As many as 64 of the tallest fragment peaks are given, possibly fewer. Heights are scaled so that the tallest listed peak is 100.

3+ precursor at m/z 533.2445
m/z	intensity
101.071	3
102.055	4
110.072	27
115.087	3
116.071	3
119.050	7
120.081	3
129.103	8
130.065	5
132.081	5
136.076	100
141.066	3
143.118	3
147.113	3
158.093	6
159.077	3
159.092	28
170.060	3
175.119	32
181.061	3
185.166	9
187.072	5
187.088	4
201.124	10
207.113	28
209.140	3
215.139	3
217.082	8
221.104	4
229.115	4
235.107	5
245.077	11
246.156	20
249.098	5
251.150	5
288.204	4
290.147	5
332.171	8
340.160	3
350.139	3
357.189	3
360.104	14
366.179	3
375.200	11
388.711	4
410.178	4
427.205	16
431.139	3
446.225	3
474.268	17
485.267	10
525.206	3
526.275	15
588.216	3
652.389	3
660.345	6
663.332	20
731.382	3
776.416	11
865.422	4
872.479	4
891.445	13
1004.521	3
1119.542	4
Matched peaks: 102.055 [immonium E], 110.072 [immonium H], 136.076 [immonium Y], 158.093 [y1-NH3], 159.077 [int AD-CO], 175.119 [y1], 187.072 [int AD], 207.113 [a2], 217.082 [int DE-CO], 235.107 [b2], 245.077 [int DE], 251.150 [int IH], 290.147 [y2], 332.171 [y5 2+], 350.139 [b3], 360.104 [int DED], 366.179 [int DIH], 388.711 [y6 2+], 410.178 [y3-NH3], 427.205 [y3], 431.139 [int ADED], 446.225 [y7 2+], 526.275 [y4], 663.332 [y5], 776.416 [y6], 891.445 [y7], 1004.521 [y8], 1119.542 [y9]
First choice: YADEDIDIHVHDR (confident)
PTMs: none; Elemental formula: C68H100N20O25; Mass error: -3.2 ppm; Backbone bonds with an ion: 11 of 12; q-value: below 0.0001; Protein match: DUF8035 domain-containing protein (NCU00627, Q7SI25); Position in protein: 37-49; Species: Neurospora crassa

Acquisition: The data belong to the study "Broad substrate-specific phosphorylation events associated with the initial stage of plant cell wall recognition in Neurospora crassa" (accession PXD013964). Organism: Neurospora crassa. The proteins underwent trypsin digestion. The instrument was Q Exactive.